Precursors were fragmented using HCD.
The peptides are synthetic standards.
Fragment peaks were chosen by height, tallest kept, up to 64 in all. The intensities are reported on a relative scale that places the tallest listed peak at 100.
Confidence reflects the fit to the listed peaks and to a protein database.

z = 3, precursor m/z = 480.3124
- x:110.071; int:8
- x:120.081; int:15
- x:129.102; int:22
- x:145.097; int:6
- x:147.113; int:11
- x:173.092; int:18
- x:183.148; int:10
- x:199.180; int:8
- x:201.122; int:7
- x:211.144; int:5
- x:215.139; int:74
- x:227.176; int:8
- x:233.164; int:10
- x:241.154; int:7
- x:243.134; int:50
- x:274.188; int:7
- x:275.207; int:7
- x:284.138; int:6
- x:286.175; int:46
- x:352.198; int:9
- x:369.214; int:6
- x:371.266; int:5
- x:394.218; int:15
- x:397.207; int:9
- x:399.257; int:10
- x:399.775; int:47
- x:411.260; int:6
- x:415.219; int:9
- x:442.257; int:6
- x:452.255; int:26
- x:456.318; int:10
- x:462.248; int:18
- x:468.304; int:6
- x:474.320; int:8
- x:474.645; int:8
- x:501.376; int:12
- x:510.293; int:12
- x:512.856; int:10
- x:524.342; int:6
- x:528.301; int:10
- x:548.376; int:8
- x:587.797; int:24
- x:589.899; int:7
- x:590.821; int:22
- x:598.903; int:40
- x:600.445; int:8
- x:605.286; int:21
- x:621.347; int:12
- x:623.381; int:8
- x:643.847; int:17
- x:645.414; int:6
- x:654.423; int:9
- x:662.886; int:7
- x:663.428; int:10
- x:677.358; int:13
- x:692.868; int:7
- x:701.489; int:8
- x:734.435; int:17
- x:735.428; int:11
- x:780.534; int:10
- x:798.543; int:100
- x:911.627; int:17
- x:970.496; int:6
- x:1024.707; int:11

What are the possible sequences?
LETALLPTVLIKK
Confidence: almost certain, 99%

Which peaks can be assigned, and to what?
798.543,y7
215.139,a2
243.134,b2
399.775,y7^2
286.175,TAL internal
598.903,y11^2
129.102,y1-18
173.092,TA internal
911.627,y8
510.293,b5-18
501.376,y4
147.113,y1
1024.707,y9
663.428,y12^2
456.318,y8^2
528.301,b5
183.148,LP-28 internal
780.534,y7-18
399.257,TALL internal
512.856,y9^2
397.207,b4-18
654.423,y12-18^2
415.219,b4
600.445,y5
199.180,LL-28 internal
227.176,LL internal
548.376,y10^2
701.489,y6
623.381,b6-18
589.899,y11-18^2
201.122,TV internal
275.207,y2
524.342,PTVLI internal
145.097,TA-28 internal
411.260,LPTV internal
371.266,y3-17
211.144,LP internal